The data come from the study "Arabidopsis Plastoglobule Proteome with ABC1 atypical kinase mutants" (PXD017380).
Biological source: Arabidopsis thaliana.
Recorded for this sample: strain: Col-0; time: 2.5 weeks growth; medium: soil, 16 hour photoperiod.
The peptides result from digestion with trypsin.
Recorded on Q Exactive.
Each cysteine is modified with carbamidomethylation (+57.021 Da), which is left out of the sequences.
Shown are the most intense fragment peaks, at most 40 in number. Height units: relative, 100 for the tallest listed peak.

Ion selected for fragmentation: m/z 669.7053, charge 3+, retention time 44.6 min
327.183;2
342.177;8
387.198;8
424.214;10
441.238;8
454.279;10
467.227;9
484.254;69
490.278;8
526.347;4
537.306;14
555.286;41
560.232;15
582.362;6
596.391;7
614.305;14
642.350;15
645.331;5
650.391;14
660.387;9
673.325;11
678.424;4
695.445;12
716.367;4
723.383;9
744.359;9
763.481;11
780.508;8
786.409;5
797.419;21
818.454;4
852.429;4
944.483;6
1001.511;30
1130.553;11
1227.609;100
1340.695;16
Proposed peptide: NVGAVLILPEGFELAPPDR, very strong
Modifications: none | Precursor mass error: +5.2 ppm | Intensity explained: 76% | Backbone bonds with an ion: 11 of 18 | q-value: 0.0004 | Precursor neutral mass: 2006.094 Da | Termini: one end was not made by the enzyme | Order not shown by the fragments: N1-A4, E13-L14, P17-R19
Fragment assignments:
327.183;2 (none)
342.177;8 (b4)
387.198;8 (y3)
424.214;10 (b5-NH3)
441.238;8 (b5)
454.279;10 (none)
467.227;9 (y4-NH3)
484.254;69 (y4)
490.278;8 (none)
526.347;4 (none)
537.306;14 (b6-NH3)
555.286;41 (y5)
560.232;15 (none)
582.362;6 (none)
596.391;7 (none)
614.305;14 (y11++)
642.350;15 (none)
645.331;5 (none)
650.391;14 (b7-NH3)
660.387;9 (none)
673.325;11 (int. PEGFEL)
678.424;4 (none)
695.445;12 (none)
716.367;4 (none)
723.383;9 (none)
744.359;9 (none)
763.481;11 (b8-NH3)
780.508;8 (b8)
786.409;5 (none)
797.419;21 (y7)
818.454;4 (none)
852.429;4 (none)
944.483;6 (y8)
1001.511;30 (y9)
1130.553;11 (y10)
1227.609;100 (y11)
1340.695;16 (y12)